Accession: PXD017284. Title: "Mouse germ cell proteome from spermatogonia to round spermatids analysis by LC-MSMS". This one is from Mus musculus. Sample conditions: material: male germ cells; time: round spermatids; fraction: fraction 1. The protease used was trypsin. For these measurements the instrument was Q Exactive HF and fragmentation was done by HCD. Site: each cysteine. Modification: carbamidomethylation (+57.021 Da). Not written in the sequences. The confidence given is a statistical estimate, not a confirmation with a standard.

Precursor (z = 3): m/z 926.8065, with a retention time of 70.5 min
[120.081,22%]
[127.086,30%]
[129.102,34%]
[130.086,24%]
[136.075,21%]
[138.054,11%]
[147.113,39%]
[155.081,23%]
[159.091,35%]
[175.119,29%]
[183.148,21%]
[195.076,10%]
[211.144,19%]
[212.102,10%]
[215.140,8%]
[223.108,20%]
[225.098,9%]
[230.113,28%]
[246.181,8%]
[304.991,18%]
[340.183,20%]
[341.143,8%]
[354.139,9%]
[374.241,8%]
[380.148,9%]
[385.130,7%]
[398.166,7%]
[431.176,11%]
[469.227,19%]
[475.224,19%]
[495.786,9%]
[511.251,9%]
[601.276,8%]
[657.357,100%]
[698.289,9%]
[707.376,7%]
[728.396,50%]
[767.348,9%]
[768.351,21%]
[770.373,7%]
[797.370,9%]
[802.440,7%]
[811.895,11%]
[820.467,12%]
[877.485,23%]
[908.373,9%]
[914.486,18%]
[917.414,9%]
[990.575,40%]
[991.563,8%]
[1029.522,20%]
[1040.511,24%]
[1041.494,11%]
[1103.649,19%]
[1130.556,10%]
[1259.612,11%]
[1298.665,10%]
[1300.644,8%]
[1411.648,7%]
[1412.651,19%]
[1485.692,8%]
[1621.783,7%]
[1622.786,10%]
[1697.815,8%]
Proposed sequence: KHNVEVLGILSDDVETDSVAPGENLK
Confidence: confident
Other possibilities: -
Molecular formula: C119H196N32O44
Theoretical neutral mass: 2777.4083 Da
Share of listed intensity explained: 42%
Backbone bonds with an ion: 13 of 25
Assignments:
mz,ion
129.102,y1-18
130.086,y1-17
147.113,y1
374.241,y3
398.166,internal PGEN
431.176,internal LSDD
495.786,b9^2+
511.251,internal PGENL
657.357,y6
707.376,b6
728.396,y7
820.467,b7
877.485,b8
914.486,y9
990.575,b9
1029.522,y10
1103.649,b10
1130.556,y11
1259.612,y12